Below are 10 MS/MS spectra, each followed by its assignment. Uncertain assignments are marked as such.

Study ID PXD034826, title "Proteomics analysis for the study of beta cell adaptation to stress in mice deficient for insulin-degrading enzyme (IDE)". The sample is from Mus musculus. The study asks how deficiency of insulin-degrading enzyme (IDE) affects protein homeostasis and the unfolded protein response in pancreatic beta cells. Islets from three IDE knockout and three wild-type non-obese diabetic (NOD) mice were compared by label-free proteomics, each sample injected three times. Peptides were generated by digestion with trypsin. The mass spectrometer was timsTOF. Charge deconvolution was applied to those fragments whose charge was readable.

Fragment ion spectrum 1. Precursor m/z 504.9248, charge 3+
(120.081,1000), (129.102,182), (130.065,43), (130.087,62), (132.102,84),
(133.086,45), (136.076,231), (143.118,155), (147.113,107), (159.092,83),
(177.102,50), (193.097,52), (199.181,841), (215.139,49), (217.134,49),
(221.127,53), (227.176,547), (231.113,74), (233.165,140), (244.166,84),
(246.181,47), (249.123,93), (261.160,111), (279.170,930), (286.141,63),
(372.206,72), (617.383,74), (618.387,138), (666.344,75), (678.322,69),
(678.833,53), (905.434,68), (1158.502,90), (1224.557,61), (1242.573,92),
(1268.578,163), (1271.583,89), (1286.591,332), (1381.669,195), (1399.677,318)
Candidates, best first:
1) ILTFDQLALESPK with a calcium ion in place of two protons (+37.947 Da); the site is not settled: doubtful, 25%
2) STEYKAKDDTQVK: doubtful, 10%
3) something else: leaning, 65%
Another sequence also explains some of the peaks.
Fragment assignments (top candidate):
(120.081,1000) [imm. F], (129.102,182) [y1-H2O+], (130.065,43) [none], (130.087,62) [y1-NH3+], (132.102,84) [none],
(133.086,45) [none], (136.076,231) [none], (143.118,155) [none], (147.113,107) [y1+], (159.092,83) [none],
(177.102,50) [none], (193.097,52) [none], (199.181,841) [a2+], (215.139,49) [int(LT)], (217.134,49) [none],
(221.127,53) [int(TF-CO)], (227.176,547) [b2+], (231.113,74) [int(TF-H2O)], (233.165,140) [none], (244.166,84) [y2+],
(246.181,47) [none], (249.123,93) [int(TF)], (261.160,111) [none], (279.170,930) [none], (286.141,63) [none],
(372.206,72) [none], (617.383,74) [none], (618.387,138) [none], (666.344,75) [none], (678.322,69) [none],
(678.833,53) [none], (905.434,68) [y8-H2O+], (1158.502,90) [none], (1224.557,61) [none], (1242.573,92) [none],
(1268.578,163) [y11-H2O+], (1271.583,89) [none], (1286.591,332) [y11+], (1381.669,195) [y12-H2O+], (1399.677,318) [y12+]

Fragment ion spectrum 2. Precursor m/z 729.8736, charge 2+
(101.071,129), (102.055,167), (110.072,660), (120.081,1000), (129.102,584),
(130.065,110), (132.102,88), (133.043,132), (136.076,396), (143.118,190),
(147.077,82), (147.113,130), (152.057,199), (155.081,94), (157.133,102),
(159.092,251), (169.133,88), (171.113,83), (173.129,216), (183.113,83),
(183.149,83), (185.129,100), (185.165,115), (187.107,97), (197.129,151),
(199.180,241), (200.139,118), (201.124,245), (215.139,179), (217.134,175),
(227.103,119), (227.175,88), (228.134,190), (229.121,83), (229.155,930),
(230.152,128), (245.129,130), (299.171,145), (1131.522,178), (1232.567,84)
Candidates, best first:
1) FPETGYLWHVPL: tentative, 45%
2) something else: tentative, 55%
Fragment assignments:
(101.071,129) [none], (102.055,167) [imm. E], (110.072,660) [imm. H], (120.081,1000) [imm. F], (129.102,584) [none],
(130.065,110) [none], (132.102,88) [y1+], (133.043,132) [none], (136.076,396) [imm. Y], (143.118,190) [none],
(147.077,82) [none], (147.113,130) [none], (152.057,199) [none], (155.081,94) [none], (157.133,102) [none],
(159.092,251) [imm. W], (169.133,88) [int(VP-CO)], (171.113,83) [none], (173.129,216) [none], (183.113,83) [none],
(183.149,83) [none], (185.129,100) [none], (185.165,115) [none], (187.107,97) [none], (197.129,151) [int(VP)],
(199.180,241) [none], (200.139,118) [none], (201.124,245) [none], (215.139,179) [none], (217.134,175) [a2+],
(227.103,119) [int(PE)], (227.175,88) [none], (228.134,190) [none], (229.121,83) [none], (229.155,930) [y2+],
(230.152,128) [none], (245.129,130) [b2+], (299.171,145) [none], (1131.522,178) [b9+], (1232.567,84) [none]

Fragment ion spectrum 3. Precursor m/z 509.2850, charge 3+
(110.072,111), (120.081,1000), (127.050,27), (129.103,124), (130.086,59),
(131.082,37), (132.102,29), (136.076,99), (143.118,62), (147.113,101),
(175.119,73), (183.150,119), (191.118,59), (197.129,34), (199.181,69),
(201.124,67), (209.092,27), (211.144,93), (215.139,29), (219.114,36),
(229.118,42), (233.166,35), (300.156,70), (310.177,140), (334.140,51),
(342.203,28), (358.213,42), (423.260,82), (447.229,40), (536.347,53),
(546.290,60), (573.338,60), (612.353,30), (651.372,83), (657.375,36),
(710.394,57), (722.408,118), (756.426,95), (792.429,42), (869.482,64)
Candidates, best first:
1) [Carbamidomethyl]-NKPLFFADILYK: leaning, 65%
2) something else: doubtful, 35%
Fragment assignments:
(110.072,111) [none], (120.081,1000) [imm. F], (127.050,27) [none], (129.103,124) [y1-H2O+], (130.086,59) [y1-NH3+],
(131.082,37) [none], (132.102,29) [none], (136.076,99) [imm. Y], (143.118,62) [none], (147.113,101) [y1+],
(175.119,73) [none], (183.150,119) [int(PL-CO)], (191.118,59) [int(FA-CO)], (197.129,34) [none], (199.181,69) [none],
(201.124,67) [int(DI-CO)], (209.092,27) [none], (211.144,93) [int(PL)], (215.139,29) [none], (219.114,36) [int(FA)],
(229.118,42) [int(DI)], (233.166,35) [none], (300.156,70) [int(ADI)], (310.177,140) [y2+], (334.140,51) [int(FAD)],
(342.203,28) [int(DIL)], (358.213,42) [int(PLF)], (423.260,82) [y3+], (447.229,40) [none], (536.347,53) [y4+],
(546.290,60) [none], (573.338,60) [none], (612.353,30) [none], (651.372,83) [y5+], (657.375,36) [b5+],
(710.394,57) [none], (722.408,118) [y6+], (756.426,95) [none], (792.429,42) [none], (869.482,64) [y7+]

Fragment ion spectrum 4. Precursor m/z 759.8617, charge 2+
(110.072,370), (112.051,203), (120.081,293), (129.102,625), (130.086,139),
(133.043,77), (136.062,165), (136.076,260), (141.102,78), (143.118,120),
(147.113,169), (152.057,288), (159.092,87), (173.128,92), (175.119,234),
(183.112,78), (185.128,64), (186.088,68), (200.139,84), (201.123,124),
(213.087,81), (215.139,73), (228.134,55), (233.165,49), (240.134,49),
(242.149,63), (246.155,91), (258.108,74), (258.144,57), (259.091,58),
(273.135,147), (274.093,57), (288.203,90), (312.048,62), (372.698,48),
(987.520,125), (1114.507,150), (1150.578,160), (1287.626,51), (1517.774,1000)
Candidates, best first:
1) SSH[Carbamidomethyl]YDELLAAEAR: doubtful, 25%
2) [Carbamidomethyl]-SSHYDELLAAEAR: doubtful, 10%
3) something else: leaning, 65%
Too few site-determining ions to place the modification firmly.
Fragment assignments (top candidate):
(110.072,370) [imm. H], (112.051,203) [none], (120.081,293) [none], (129.102,625) [none], (130.086,139) [none],
(133.043,77) [none], (136.062,165) [none], (136.076,260) [imm. Y], (141.102,78) [none], (143.118,120) [none],
(147.113,169) [none], (152.057,288) [none], (159.092,87) [none], (173.128,92) [none], (175.119,234) [y1+],
(183.112,78) [none], (185.128,64) [none], (186.088,68) [none], (200.139,84) [none], (201.123,124) [none],
(213.087,81) [none], (215.139,73) [none], (228.134,55) [none], (233.165,49) [none], (240.134,49) [none],
(242.149,63) [none], (246.155,91) [y2+], (258.108,74) [none], (258.144,57) [none], (259.091,58) [none],
(273.135,147) [none], (274.093,57) [none], (288.203,90) [none], (312.048,62) [none], (372.698,48) [none],
(987.520,125) [y9+], (1114.507,150) [none], (1150.578,160) [y10+], (1287.626,51) [none], (1517.774,1000) [none]

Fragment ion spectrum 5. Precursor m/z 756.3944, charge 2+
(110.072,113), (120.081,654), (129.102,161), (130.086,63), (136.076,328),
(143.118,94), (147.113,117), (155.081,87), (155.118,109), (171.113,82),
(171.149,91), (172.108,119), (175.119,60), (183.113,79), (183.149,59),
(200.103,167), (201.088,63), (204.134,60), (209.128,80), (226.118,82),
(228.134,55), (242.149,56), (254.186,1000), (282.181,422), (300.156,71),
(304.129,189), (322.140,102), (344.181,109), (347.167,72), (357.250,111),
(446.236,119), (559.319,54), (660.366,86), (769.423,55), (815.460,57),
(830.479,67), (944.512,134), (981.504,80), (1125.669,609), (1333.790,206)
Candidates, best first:
1) [Carbamidomethyl]-AAFALGGLGSGFASTK: doubtful, 35%
2) something else: leaning, 65%
Fragment assignments:
(110.072,113) [none], (120.081,654) [imm. F], (129.102,161) [y1-H2O+], (130.086,63) [y1-NH3+], (136.076,328) [none],
(143.118,94) [none], (147.113,117) [y1+], (155.081,87) [none], (155.118,109) [none], (171.113,82) [none],
(171.149,91) [none], (172.108,119) [a2+], (175.119,60) [none], (183.113,79) [none], (183.149,59) [none],
(200.103,167) [b2+], (201.088,63) [none], (204.134,60) [none], (209.128,80) [none], (226.118,82) [none],
(228.134,55) [int(LGG)], (242.149,56) [int(ALG)], (254.186,1000) [none], (282.181,422) [none], (300.156,71) [none],
(304.129,189) [none], (322.140,102) [none], (344.181,109) [none], (347.167,72) [b3+], (357.250,111) [none],
(446.236,119) [none], (559.319,54) [none], (660.366,86) [none], (769.423,55) [none], (815.460,57) [none],
(830.479,67) [none], (944.512,134) [none], (981.504,80) [y11+], (1125.669,609) [none], (1333.790,206) [none]

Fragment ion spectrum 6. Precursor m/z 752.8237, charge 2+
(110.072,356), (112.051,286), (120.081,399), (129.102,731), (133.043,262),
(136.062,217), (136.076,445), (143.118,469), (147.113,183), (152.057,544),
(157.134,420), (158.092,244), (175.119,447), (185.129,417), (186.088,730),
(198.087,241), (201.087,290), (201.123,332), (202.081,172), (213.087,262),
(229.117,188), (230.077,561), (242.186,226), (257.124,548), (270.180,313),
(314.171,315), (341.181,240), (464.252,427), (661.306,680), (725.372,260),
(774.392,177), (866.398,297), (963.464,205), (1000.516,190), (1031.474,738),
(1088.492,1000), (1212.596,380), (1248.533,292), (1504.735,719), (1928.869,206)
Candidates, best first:
1) ANAC[Carbamidomethyl]GPC[Carbamidomethyl]IGQWDR: confident, 99%
Elemental formula: C61H93N21O20S2
Error: -1.2 ppm
Taxon: Mus musculus
Fragment assignments:
(110.072,356) [none], (112.051,286) [none], (120.081,399) [none], (129.102,731) [none], (133.043,262) [imm. C(cam)],
(136.062,217) [none], (136.076,445) [none], (143.118,469) [none], (147.113,183) [none], (152.057,544) [none],
(157.134,420) [none], (158.092,244) [a2+], (175.119,447) [y1+], (185.129,417) [none], (186.088,730) [b2+],
(198.087,241) [none], (201.087,290) [none], (201.123,332) [none], (202.081,172) [none], (213.087,262) [none],
(229.117,188) [none], (230.077,561) [none], (242.186,226) [none], (257.124,548) [b3+], (270.180,313) [none],
(314.171,315) [none], (341.181,240) [none], (464.252,427) [none], (661.306,680) [y5+], (725.372,260) [none],
(774.392,177) [y6+], (866.398,297) [none], (963.464,205) [none], (1000.516,190) [none], (1031.474,738) [y8+],
(1088.492,1000) [y9+], (1212.596,380) [none], (1248.533,292) [y10+], (1504.735,719) [none], (1928.869,206) [none]

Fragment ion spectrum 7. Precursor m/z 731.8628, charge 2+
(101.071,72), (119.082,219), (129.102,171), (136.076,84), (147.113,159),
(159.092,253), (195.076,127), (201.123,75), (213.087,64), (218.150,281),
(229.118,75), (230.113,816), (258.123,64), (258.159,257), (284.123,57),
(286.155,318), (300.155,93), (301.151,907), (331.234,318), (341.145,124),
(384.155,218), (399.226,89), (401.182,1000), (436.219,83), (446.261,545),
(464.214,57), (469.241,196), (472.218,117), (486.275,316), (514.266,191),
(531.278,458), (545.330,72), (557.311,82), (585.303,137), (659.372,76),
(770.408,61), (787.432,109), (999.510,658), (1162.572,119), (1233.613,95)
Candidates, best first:
1) TQAYPDQKPGTSGL: fairly confident, 90%
Elemental formula: C63H99N17O23
Error: +0.7 ppm
Taxon: Mus musculus
Fragment assignments:
(101.071,72) [imm. Q], (119.082,219) [none], (129.102,171) [none], (136.076,84) [imm. Y], (147.113,159) [none],
(159.092,253) [none], (195.076,127) [none], (201.123,75) [none], (213.087,64) [b2-NH3+], (218.150,281) [none],
(229.118,75) [none], (230.113,816) [b2+], (258.123,64) [none], (258.159,257) [none], (284.123,57) [b3-NH3+],
(286.155,318) [none], (300.155,93) [none], (301.151,907) [b3+], (331.234,318) [none], (341.145,124) [int(PDQ)],
(384.155,218) [none], (399.226,89) [none], (401.182,1000) [none], (436.219,83) [a4+], (446.261,545) [none],
(464.214,57) [b4+], (469.241,196) [int(PDQK)], (472.218,117) [none], (486.275,316) [none], (514.266,191) [none],
(531.278,458) [y6+], (545.330,72) [none], (557.311,82) [none], (585.303,137) [none], (659.372,76) [y7+],
(770.408,61) [y8-NH3+], (787.432,109) [y8+], (999.510,658) [y10+], (1162.572,119) [y11+], (1233.613,95) [y12+]

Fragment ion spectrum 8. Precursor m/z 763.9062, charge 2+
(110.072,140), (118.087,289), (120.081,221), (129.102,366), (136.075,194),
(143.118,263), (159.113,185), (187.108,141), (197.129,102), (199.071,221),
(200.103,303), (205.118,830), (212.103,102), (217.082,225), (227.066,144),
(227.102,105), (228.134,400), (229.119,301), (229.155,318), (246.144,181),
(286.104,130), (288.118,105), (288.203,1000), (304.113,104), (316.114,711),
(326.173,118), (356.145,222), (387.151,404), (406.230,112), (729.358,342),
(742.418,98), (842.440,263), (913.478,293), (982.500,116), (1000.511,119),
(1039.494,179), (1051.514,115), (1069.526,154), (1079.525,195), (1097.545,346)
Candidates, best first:
1) QSKPVTTPEEIAQV: fairly confident, 85%
2) something else: doubtful, 15%
Elemental formula: C66H111N17O24
Error: -0.6 ppm
Taxon: Mus musculus
Fragment assignments:
(110.072,140) [none], (118.087,289) [y1+], (120.081,221) [none], (129.102,366) [none], (136.075,194) [none],
(143.118,263) [none], (159.113,185) [none], (187.108,141) [none], (197.129,102) [none], (199.071,221) [b2-NH3+],
(200.103,303) [none], (205.118,830) [none], (212.103,102) [none], (217.082,225) [none], (227.066,144) [none],
(227.102,105) [none], (228.134,400) [y2-H2O+], (229.119,301) [y2-NH3+], (229.155,318) [none], (246.144,181) [y2+],
(286.104,130) [none], (288.118,105) [none], (288.203,1000) [none], (304.113,104) [none], (316.114,711) [none],
(326.173,118) [none], (356.145,222) [none], (387.151,404) [none], (406.230,112) [none], (729.358,342) [none],
(742.418,98) [b7+], (842.440,263) [none], (913.478,293) [none], (982.500,116) [none], (1000.511,119) [none],
(1039.494,179) [none], (1051.514,115) [none], (1069.526,154) [y10-NH3+], (1079.525,195) [b10-H2O+], (1097.545,346) [b10+]

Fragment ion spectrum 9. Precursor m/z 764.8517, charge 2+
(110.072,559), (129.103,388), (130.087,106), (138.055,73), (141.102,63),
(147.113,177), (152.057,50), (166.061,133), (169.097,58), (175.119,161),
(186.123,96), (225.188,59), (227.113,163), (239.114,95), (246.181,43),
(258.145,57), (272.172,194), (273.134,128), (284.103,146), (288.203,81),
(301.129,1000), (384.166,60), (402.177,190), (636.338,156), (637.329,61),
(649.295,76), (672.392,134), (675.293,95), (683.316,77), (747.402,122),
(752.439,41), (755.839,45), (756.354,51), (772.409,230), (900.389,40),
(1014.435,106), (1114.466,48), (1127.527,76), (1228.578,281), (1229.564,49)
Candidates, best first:
1) YHTINGH[Carbamidomethyl]NC[Carbamidomethyl]EVK: leaning, 70%
2) something else: doubtful, 30%
Fragment assignments:
(110.072,559) [imm. H], (129.103,388) [y1-H2O+], (130.087,106) [y1-NH3+], (138.055,73) [none], (141.102,63) [none],
(147.113,177) [y1+], (152.057,50) [none], (166.061,133) [none], (169.097,58) [none], (175.119,161) [none],
(186.123,96) [none], (225.188,59) [none], (227.113,163) [none], (239.114,95) [int(HT)], (246.181,43) [y2+],
(258.145,57) [none], (272.172,194) [none], (273.134,128) [a2+], (284.103,146) [none], (288.203,81) [none],
(301.129,1000) [b2+], (384.166,60) [b3-H2O+], (402.177,190) [b3+], (636.338,156) [none], (637.329,61) [none],
(649.295,76) [y5+], (672.392,134) [none], (675.293,95) [none], (683.316,77) [y11++], (747.402,122) [none],
(752.439,41) [none], (755.839,45) [prec-H2O++], (756.354,51) [none], (772.409,230) [none], (900.389,40) [y7+],
(1014.435,106) [y8+], (1114.466,48) [none], (1127.527,76) [y9+], (1228.578,281) [y10+], (1229.564,49) [none]

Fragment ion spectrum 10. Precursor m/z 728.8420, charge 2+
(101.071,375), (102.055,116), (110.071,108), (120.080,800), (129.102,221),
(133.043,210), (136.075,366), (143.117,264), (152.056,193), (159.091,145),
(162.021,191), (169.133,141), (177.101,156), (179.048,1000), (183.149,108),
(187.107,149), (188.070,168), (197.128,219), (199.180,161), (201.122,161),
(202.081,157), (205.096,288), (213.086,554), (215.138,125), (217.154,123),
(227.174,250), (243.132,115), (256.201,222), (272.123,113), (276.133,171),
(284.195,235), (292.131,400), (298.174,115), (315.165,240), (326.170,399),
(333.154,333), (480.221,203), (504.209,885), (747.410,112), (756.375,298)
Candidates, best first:
1) GFQFVSSSLPDIC[Carbamidomethyl]: confident, 99%
Elemental formula: C65H97N15O21S
Error: -0.7 ppm
Taxon: Mus musculus
Fragment assignments:
(101.071,375) [imm. Q], (102.055,116) [none], (110.071,108) [none], (120.080,800) [imm. F], (129.102,221) [none],
(133.043,210) [imm. C(cam)], (136.075,366) [none], (143.117,264) [none], (152.056,193) [none], (159.091,145) [none],
(162.021,191) [none], (169.133,141) [none], (177.101,156) [a2+], (179.048,1000) [y1+], (183.149,108) [none],
(187.107,149) [none], (188.070,168) [none], (197.128,219) [none], (199.180,161) [none], (201.122,161) [none],
(202.081,157) [none], (205.096,288) [b2+], (213.086,554) [none], (215.138,125) [none], (217.154,123) [none],
(227.174,250) [none], (243.132,115) [none], (256.201,222) [none], (272.123,113) [none], (276.133,171) [none],
(284.195,235) [none], (292.131,400) [y2+], (298.174,115) [int(SLP)], (315.165,240) [none], (326.170,399) [int(LPD)],
(333.154,333) [b3+], (480.221,203) [b4+], (504.209,885) [y4+], (747.410,112) [none], (756.375,298) [none]